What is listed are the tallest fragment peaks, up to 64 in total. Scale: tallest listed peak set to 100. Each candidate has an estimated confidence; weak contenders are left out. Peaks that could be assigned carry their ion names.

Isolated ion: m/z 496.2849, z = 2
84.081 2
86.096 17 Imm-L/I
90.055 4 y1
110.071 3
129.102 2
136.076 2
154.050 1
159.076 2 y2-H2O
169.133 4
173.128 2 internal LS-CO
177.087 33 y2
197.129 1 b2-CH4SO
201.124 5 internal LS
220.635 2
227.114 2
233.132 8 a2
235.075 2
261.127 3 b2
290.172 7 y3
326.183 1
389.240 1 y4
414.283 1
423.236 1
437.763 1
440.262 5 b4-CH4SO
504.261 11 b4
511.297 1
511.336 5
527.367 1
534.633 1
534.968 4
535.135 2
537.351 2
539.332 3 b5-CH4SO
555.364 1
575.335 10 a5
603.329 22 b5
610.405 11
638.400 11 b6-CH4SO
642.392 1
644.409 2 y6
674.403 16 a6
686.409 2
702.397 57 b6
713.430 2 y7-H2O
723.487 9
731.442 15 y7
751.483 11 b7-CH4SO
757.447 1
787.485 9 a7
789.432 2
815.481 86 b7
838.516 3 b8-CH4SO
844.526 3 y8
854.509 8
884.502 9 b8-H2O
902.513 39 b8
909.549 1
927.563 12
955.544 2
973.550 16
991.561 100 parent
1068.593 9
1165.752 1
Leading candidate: M[Oxidation]LSRVVLSA
Confidence: 99%
Elemental formula: C42H78N12O13S
Matched intensity: 80%
Cleavages seen: 8 of 8
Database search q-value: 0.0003
Protein match: ATP synthase peripheral stalk subunit b, mitochondrial (ATP5PB, P24539)

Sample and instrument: Sample organism: Homo sapiens. Sample details: run type: fraction series; strain: SK-N-MC expressing HLA-A*02:01; material: cells; health: Ewing sarcoma; treatment: untreated; extract: HLA class I peptides (bb7.2 immunoprecipitation); fraction: 10. No protease digestion was performed before the peptides were measured. Acquired on Orbitrap Fusion.